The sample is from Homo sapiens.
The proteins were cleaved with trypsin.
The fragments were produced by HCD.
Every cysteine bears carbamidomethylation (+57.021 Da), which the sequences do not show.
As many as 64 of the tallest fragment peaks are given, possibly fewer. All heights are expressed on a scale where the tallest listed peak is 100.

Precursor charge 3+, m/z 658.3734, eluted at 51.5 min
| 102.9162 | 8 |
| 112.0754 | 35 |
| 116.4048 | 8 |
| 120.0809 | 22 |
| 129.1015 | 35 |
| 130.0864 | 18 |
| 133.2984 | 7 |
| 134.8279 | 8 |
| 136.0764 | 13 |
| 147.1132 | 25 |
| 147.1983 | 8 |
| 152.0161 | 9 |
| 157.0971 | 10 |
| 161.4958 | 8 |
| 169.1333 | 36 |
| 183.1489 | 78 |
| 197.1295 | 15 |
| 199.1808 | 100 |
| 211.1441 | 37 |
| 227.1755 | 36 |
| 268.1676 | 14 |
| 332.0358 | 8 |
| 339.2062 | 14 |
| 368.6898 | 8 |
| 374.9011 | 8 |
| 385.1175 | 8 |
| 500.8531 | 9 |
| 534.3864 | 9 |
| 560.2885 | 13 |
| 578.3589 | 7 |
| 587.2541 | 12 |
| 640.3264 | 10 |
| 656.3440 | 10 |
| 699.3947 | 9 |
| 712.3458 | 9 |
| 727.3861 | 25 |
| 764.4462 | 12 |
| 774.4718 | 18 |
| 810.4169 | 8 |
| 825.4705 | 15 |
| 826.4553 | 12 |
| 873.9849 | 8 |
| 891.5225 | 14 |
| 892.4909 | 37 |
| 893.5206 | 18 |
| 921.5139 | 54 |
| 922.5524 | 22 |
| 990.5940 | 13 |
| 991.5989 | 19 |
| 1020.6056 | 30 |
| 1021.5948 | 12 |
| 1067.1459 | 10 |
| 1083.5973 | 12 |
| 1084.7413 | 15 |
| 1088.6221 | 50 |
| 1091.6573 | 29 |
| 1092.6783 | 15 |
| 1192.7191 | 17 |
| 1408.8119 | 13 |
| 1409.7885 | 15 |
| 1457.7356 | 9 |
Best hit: LLPLGATDTAVFDVRLSGK (possible)
Neutral mass: 1972.098 Da
Fragment matches:
147.1132	y1+
921.5139	y8+
873.9849	y17++
227.1755	b2+
129.1015	y1-H2O+
130.0864	y1-NH3+
199.1808	a2+
268.1676	int PLG
120.0809	imm F